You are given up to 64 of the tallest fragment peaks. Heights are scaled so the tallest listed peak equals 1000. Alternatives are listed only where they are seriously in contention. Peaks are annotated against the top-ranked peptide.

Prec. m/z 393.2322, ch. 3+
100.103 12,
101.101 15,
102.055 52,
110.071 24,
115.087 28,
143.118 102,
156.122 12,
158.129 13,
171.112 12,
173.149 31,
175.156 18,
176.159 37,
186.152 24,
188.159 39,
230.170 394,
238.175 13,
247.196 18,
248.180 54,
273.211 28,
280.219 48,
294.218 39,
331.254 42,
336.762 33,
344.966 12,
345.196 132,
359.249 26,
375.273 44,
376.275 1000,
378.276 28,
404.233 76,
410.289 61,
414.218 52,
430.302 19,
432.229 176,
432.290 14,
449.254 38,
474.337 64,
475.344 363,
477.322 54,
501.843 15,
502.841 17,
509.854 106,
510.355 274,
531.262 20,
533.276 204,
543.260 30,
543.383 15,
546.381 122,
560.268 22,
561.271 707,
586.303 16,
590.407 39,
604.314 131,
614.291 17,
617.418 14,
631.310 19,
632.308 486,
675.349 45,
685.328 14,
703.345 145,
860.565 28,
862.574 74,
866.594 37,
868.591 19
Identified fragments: y1 (376.275) | y2 (475.344) | y2++ (238.175) | y3 (546.381) | y4 (617.418) | b1 (345.196) | b2 (432.229) | b3 (561.271) | b4 (632.308) | b5 (703.345) | y1-NH3 (359.249) | b2-H2O (414.218) | b3-H2O (543.260) | b4-H2O (614.291) | b5-H2O (685.328) | a2 (404.233) | a3 (533.276) | a4 (604.314) | a5 (675.349) | internal-AV-CO (143.118) | internal-AV (171.112) | immonium E (102.055) | intact tag (230.170)
Call: (tmt)-DSEAAVK(tmt) (very strong, 99%)
PTMs: a TMT 6/10/11-plex tag on the N-terminus and a TMT 6/10/11-plex tag on K7; Mass error: -0.7 ppm; Intensity explained: 74%; Backbone bonds with an ion: 6 of 6; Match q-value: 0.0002; Precursor neutral mass: 1176.675 Da; Order not fixed by the main ion series: none

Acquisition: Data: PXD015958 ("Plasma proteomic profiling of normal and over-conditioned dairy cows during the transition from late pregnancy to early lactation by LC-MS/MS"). Sample source (organism): Bos taurus. Recorded for this sample: strain: Holstein; material: blood plasma. Enzymatic digestion was performed using trypsin. The mass spectrometer used for acquisition was Q Exactive Plus.